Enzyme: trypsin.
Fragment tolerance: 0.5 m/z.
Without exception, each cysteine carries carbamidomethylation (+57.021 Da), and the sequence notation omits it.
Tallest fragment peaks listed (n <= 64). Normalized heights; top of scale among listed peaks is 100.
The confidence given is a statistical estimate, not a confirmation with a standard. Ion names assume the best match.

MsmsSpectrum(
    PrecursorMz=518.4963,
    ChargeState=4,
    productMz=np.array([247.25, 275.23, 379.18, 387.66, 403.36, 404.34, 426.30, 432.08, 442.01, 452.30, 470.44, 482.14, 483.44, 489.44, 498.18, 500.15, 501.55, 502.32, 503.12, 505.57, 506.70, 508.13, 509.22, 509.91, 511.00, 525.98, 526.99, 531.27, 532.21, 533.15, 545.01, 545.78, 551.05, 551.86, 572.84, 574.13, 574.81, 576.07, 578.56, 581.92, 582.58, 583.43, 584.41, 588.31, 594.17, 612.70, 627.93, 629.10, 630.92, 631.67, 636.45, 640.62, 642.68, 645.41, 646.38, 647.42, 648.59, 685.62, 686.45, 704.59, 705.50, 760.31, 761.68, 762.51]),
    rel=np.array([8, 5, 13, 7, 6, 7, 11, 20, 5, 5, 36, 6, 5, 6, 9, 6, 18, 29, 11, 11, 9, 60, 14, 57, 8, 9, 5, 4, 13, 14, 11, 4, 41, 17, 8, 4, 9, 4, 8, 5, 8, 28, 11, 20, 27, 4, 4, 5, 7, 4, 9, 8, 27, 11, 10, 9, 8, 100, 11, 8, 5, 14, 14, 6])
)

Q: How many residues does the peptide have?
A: It has 17 residues.

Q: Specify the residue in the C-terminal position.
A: Lysine (K).

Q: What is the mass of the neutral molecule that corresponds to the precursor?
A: 2069.956 Da, calculated as (m/z − 1.00728) × 4.

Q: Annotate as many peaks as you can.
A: 531.27 [y5], 452.30 [y8++], 525.98 [y9++], 583.43 [y10++], 470.44 [y12+++], 508.13 [y13+++], 551.05 [y14+++], 594.17 [y15+++], 532.21 [b4-H2O], 533.15 [b4-NH3], 760.31 [b6-H2O]

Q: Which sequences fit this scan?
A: QYEEIDKDFEQDKANAK, near certain